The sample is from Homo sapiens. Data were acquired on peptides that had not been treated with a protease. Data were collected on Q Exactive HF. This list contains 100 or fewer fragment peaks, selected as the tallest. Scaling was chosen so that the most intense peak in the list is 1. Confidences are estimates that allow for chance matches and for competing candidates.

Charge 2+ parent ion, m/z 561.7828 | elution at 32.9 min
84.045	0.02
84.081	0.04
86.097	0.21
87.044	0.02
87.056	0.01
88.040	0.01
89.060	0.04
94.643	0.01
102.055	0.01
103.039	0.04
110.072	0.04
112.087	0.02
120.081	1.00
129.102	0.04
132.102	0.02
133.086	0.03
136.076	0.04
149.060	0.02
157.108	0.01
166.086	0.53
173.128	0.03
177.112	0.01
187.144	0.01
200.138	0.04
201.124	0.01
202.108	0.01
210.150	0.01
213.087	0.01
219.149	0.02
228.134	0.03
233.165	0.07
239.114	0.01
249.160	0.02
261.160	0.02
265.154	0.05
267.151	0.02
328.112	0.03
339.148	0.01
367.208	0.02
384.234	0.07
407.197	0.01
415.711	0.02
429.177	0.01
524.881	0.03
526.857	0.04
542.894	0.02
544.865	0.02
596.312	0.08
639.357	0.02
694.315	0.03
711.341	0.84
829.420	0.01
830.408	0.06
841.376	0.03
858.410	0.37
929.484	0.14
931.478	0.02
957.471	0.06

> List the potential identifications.
NLRPDDFVF
Posterior probability: 99%
Lower-ranked matches: -

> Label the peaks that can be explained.
86.097: imm. L/I | 87.056: a1+ | 88.040: imm. D | 112.087: imm. R-NH3 | 120.081: imm. F | 166.086: y1+ | 200.138: a2+ | 213.087: internal PD | 228.134: b2+ | 265.154: y2+ | 328.112: internal PDD | 367.208: b3-NH3+ | 384.234: b3+ | 596.312: b5+ | 694.315: b6-NH3+ | 711.341: b6+ | 841.376: b7-NH3+ | 858.410: b7+ | 929.484: a8+ | 957.471: b8+

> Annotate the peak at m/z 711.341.
The signal at m/z 711.341 corresponds to b6+, namely the first 6 residues (NLRPDD), charge 1+.

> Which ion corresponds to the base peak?
The signal at m/z 120.081 corresponds to imm. F, namely the immonium ion of phenylalanine.